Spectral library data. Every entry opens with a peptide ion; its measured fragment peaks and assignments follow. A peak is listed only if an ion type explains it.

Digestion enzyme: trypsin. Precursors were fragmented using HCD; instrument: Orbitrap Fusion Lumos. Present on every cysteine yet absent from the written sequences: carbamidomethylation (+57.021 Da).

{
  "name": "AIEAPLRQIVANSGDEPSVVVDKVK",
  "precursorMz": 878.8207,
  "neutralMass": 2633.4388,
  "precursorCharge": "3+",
  "mz_values": [157.10,157.13,167.08,171.11,173.09,185.09,185.13,186.09,199.14,201.09,202.08,244.13,245.08,246.18,260.09,266.15,273.12,284.16,314.17,343.20,374.13,374.28,383.23,385.21,389.13,440.26,442.27,482.30,485.80,489.30,495.30,588.37,597.32,608.39,682.39,687.44,707.46,751.44,786.51,873.54,952.58,964.59,970.59,992.59,1063.66,1081.62,1091.66,1099.63,1117.11,1125.62,1126.13,1134.70,1152.62,1161.14,1161.64,1162.69,1214.66,1216.66,1225.66,1271.68,1276.74,1358.72,1472.76,1535.81,1543.79,1664.85],
  "intensity_values": [6,100,5,4,4,11,59,7,4,5,7,13,7,9,10,11,6,15,42,9,5,21,15,9,4,6,9,6,14,23,3,25,8,5,4,28,7,5,10,16,4,10,68,26,10,6,33,10,3,9,14,5,9,4,6,20,8,5,8,12,10,9,6,11,9,11],
  "ann": ["PS-28 internal","a2","PS-18 internal","VA internal","EA-28 internal","PS internal","b2","AN internal","VV internal","EA internal","NS internal","DK internal","DE internal","y2","SGD internal","PSV-18 internal","ANS internal","PSV internal","b3","VDK internal","NSGD internal","y3","PSVV internal","b4","SGDE internal","b8^2","VVDK internal","PSVVV internal","y9^2","y4","PLRQ internal","y5","PSVVVD internal","PLRQI internal","b13^2","y6","PLRQIV internal","b7","y7","y8","y9-18","a9","y9","b9","a10","y10-18","b10","y10","y21-17^2","y21^2","y21^2 iso1","a11","y22-17^2","y22^2","y22^2 iso1","b11","y11","y23-18^2","y23^2","y12","b12","y13","y14","b15","y15","b16"]
}
Estimated probability: 99%